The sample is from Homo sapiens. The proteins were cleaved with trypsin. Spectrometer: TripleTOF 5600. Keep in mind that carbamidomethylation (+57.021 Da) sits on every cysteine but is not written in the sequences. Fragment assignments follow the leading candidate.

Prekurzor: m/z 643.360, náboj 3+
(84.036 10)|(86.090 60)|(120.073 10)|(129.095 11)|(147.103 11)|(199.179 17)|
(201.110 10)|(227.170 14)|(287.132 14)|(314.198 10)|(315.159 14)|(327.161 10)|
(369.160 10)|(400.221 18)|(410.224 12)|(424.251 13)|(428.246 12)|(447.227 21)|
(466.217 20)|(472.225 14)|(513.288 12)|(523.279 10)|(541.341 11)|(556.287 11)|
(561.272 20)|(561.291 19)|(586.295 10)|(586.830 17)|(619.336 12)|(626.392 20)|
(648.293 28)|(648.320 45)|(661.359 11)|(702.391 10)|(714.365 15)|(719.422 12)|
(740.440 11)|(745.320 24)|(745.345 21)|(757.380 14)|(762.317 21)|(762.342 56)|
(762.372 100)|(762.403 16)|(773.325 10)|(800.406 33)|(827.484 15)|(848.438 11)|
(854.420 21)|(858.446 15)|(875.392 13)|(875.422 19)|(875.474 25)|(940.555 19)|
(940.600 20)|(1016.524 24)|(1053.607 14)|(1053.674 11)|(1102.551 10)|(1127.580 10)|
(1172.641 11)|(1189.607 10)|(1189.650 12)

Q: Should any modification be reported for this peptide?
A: Nope.

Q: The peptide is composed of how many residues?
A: 19 residues in total.

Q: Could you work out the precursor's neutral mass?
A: Subtract 1.00728 from the m/z and multiply the result by 3: 1927.058 Da.

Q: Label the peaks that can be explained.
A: 447.227 (y4) | 561.272 (y5 +N) | 762.342 (y7 +NS) | 875.422 (y8 +I) | 523.279 (y10++ +GL) | 1102.551 (y11 +G) | 1189.607 (y12 +S) | 626.392 (b6) | 940.555 (b10) | 745.320 (y7-NH3) | 586.295 (y12-H2O++) | 199.179 (a2) | 287.132 (SAQ internal) | 400.221 (LSAQ internal) | 428.246 (LINS internal)

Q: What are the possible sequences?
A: LLSAQLLSGGLINSNSGQR
Posterior probability: 99%

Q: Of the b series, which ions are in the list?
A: b6 and b10.

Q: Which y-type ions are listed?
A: y4, y5, y7, y8, y10, y11 and y12.

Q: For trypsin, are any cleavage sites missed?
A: No missed sites.